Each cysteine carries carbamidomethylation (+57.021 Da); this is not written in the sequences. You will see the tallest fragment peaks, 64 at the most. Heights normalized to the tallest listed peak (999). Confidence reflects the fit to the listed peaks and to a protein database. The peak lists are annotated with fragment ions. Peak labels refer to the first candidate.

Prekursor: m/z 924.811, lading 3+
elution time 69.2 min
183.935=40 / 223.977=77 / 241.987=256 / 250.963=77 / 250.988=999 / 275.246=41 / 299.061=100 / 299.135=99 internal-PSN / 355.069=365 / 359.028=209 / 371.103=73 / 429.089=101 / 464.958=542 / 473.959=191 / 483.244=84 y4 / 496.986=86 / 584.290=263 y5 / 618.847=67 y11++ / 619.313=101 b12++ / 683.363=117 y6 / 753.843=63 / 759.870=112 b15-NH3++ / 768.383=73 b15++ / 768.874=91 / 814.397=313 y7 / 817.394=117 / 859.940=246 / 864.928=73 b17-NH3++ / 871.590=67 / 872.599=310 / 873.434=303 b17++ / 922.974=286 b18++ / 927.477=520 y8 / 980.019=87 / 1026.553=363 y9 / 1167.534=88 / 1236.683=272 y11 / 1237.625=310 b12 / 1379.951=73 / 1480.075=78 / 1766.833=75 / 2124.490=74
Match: GSRPHSLTGWSAPSNPLVIMVTGNHR via the M+1 peak (very likely)
Elemental formula: C120H191N39O35S
Theoretical neutral mass: 2770.4086 Da
Intensity explained: 43%
Cleavages seen: 8 of 25
Taxon: Homo sapiens
Neutral mass: 2771.411 Da (M+1 peak)
Order not fixed by the main ion series: G1-A12, P13-N15, P16-L17, G23-R26

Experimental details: Taxonomy: Homo sapiens. The peptides result from digestion with trypsin. Ion dissociation was performed by HCD.